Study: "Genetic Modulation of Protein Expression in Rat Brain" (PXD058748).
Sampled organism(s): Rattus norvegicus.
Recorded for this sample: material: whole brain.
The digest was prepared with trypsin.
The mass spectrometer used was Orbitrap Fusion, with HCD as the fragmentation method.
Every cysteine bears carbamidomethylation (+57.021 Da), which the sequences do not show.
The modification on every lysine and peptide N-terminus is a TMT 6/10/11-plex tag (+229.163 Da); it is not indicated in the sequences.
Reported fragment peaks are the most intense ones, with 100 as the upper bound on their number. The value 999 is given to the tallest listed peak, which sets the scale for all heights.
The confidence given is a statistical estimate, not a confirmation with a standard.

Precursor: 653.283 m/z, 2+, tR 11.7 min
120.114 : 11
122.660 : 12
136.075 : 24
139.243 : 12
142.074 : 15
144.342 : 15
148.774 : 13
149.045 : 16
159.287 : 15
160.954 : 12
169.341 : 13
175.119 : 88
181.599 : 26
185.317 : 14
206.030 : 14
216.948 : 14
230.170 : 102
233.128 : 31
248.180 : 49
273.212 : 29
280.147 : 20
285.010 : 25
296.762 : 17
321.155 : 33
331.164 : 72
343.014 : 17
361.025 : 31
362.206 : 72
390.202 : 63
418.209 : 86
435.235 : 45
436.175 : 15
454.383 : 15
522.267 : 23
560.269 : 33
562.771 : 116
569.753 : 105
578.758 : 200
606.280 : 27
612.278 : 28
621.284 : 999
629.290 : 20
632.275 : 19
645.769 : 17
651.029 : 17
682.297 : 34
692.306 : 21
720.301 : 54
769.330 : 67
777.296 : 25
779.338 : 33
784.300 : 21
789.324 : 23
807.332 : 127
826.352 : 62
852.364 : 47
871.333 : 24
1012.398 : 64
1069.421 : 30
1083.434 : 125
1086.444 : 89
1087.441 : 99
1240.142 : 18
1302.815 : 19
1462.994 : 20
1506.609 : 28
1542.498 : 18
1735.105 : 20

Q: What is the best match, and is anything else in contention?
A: CM[Oxidation]SCSPYR [99%]

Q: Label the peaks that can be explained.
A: y1 175.119 | y3 435.235 | y4 522.267 | y5 682.297 | y6 769.330 | b1 390.202 | b4 784.300 | b5 871.333 | y2-NH3 321.155 | y3-NH3 418.209 | y7-CH4SO 852.364 | b3-CH4SO 560.269 | b4-CH4SO 720.301 | b5-CH4SO 807.332 | a1 362.206 | parent-CH4SO++ 621.284 | immonium Y 136.075 | cleaved tag 230.170